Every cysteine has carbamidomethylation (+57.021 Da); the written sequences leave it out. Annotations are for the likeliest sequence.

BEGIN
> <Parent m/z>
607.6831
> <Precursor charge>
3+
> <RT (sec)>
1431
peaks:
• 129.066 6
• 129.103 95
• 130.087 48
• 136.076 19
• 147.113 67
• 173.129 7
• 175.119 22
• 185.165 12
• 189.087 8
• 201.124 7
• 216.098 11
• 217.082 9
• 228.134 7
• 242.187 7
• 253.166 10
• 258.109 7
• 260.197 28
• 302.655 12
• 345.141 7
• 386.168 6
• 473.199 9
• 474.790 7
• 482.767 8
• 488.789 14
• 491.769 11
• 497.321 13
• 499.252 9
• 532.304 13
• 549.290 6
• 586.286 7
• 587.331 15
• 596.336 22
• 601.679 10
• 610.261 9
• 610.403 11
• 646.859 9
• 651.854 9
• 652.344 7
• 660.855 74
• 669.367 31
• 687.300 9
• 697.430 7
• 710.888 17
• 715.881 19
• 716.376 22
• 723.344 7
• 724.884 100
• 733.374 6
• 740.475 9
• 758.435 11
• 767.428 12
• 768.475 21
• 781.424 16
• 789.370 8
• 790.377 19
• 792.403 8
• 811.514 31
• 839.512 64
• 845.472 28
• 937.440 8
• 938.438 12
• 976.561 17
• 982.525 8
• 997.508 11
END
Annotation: 147.113 y1+ +K | 260.197 y2+ +I | 758.435 y6+ | 845.472 y7+ +S | 982.525 y8+ +H | 491.769 y8++ | 497.321 b4+ | 610.403 b5+ +I | 697.430 b6+ +S | 768.475 b7+ +A | 839.512 b8+ +A | 976.561 b9+ +H | 488.789 b9++ | 532.304 b10++ +S | 596.336 b11++ +Q | 660.855 b12++ +E | 724.884 b13++ +Q | 781.424 b14++ +I | 129.103 y1-H2O+ | 130.087 y1-NH3+ | 242.187 y2-H2O+ | 482.767 y8-H2O++ | 767.428 y14-H2O++ | 253.166 b2-NH3+ | 587.331 b11-H2O++ | 651.854 b12-H2O++ | 652.344 b12-NH3++ | 715.881 b13-H2O++ | 716.376 b13-NH3++ | 740.475 a7+ | 811.514 a8+ | 601.679 prec-H2O+++ | 173.129 internal IS-CO | 201.124 internal IS | 216.098 internal SQ | 228.134 internal VQ | 258.109 internal QE | 345.141 internal SQE | 386.168 internal QEQ | 473.199 internal SQEQ | 499.252 internal QEQI
What it could be:
- IRVQISAAHSQEQIIK - very high, 99%
Calculated mass: 1820.0268 Da | Error: +0.4 ppm | Backbone bonds with an ion: 12 of 15 | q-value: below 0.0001 | From protein: 2 amino 3 ketobutyrate coenzyme A ligase (EmuJ_000107200, A0A087VY86) | Measured neutral mass: 1820.027 Da | Order taken from the database: I1-Q4

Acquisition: This one is from Echinococcus multilocularis. Conditions of this sample: material: metacestode vesicle tissue; method: nanoLC C18, Q Exactive, data-dependent label-free. The protease used was trypsin. Method used for fragmentation: HCD.